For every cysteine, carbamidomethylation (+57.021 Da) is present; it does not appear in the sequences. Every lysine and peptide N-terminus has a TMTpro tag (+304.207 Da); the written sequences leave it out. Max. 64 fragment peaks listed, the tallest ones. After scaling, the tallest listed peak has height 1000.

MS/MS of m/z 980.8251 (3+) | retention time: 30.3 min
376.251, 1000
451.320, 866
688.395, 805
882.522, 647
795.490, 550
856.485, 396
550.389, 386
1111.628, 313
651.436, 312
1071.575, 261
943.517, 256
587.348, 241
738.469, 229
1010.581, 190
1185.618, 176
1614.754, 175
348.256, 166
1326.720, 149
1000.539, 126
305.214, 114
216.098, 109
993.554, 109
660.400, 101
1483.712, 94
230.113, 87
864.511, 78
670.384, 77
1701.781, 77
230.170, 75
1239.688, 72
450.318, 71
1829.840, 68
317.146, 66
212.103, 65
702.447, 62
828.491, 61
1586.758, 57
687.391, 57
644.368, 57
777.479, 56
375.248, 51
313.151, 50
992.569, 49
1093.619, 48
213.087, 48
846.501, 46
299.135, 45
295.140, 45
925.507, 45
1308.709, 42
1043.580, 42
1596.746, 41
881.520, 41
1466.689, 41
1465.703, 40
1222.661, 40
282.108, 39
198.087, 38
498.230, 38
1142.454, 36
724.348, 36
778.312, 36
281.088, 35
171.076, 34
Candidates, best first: {"APNTPASGANGDGS[-18.0106]MSQTQSGSTVK": 0.50, "APNTPASGANGD[-18.0106]GSMSQTQSGSTVK": 0.35}
Too few site-determining ions to place the modification firmly.
Protein: Protease 1 (P15636); Protein positions: 287-311; Organism: Achromobacter lyticus; Observed mass: 2939.453 Da
Peak labels, taking the likeliest candidate: internal NT-H2O (198.087) | internal PN (212.103) | internal NT (216.098) | internal QT (230.113) | internal PNT-H2O (295.140) | internal SQT-H2O (299.135) | intact tag (305.214) | internal PNT (313.151) | internal SQT (317.146) | a1 (348.256) | b1 (376.251) | y1 (451.320) | internal PASGAN (498.230) | y2 (550.389) | b3 (587.348) | y3 (651.436) | a4 (660.400) | b4-H2O (670.384) | b4 (688.395) | y4 (738.469) | y5-H2O (777.479) | y5 (795.490) | a6 (828.491) | b6 (856.485) | y6-H2O (864.511) | y6 (882.522) | b7-H2O (925.507) | b7 (943.517) | y7-H2O (992.569) | y7-NH3 (993.554) | b8 (1000.539) | y7 (1010.581) | a9 (1043.580) | b9 (1071.575) | y8-H2O (1093.619) | y8 (1111.628) | b10 (1185.618) | y9-NH3 (1222.661) | y9 (1239.688) | y10-H2O (1308.709) | y10 (1326.720) | b14-H2O (1465.703) | b14-NH3 (1466.689) | b14 (1483.712) | a15 (1586.758) | b15-H2O (1596.746) | b15 (1614.754) | b16 (1701.781) | b17 (1829.840)

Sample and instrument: Source species: Mus musculus. Sample details: extract: streptavidin-enriched biotinylated proteins; fraction: fraction 5. The protease used was trypsin. Fragmentation technique: HCD.